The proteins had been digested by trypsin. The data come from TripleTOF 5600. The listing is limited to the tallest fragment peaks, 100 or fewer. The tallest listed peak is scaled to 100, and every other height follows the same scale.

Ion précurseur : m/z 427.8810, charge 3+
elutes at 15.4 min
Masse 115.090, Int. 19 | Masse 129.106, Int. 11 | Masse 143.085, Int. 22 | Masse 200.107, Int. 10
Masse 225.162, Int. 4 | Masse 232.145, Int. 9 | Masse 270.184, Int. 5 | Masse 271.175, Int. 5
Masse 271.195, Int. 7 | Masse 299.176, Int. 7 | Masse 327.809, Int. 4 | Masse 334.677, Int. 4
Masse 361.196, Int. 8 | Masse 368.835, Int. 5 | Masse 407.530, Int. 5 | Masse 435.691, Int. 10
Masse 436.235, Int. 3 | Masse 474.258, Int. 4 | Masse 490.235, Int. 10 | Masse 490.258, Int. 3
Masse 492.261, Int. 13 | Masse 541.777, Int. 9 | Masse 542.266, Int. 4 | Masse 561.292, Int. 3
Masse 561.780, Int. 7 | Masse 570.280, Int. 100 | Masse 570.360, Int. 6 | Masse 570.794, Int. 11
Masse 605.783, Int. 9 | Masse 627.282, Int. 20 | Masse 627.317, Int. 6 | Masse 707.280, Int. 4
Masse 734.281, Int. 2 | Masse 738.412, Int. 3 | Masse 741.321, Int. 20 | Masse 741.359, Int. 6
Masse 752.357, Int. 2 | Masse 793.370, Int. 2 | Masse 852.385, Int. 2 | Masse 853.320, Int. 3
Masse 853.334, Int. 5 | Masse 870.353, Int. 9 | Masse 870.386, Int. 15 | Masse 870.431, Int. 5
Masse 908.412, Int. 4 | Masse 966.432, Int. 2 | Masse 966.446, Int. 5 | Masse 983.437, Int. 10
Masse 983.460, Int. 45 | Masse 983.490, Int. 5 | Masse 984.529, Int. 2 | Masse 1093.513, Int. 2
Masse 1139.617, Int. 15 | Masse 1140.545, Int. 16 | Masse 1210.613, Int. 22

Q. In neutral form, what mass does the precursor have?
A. From (m/z − 1.00728) × 3 we get 1280.621 Da.

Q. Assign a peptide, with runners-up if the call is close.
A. AAGVLENHEEGR
Estimated confidence: firm, 99%

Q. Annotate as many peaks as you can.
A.
ion	m/z
y_2	232.145
y_3	361.196
y_4	490.235
y_5	627.282
y_6	741.321
y_7	870.386
y_7^2	435.691
y_8	983.460
y_9^2	541.777
y_10^2	570.280
y_11	1210.613
y_11^2	605.783
b_2	143.085
b_3	200.107
b_4	299.176
y_7-H2O	852.385
y_7-NH3	853.334
y_8-NH3	966.432
y_10-H2O^2	561.292
y_10-NH3^2	561.780
a_2	115.090
GVL internal	270.184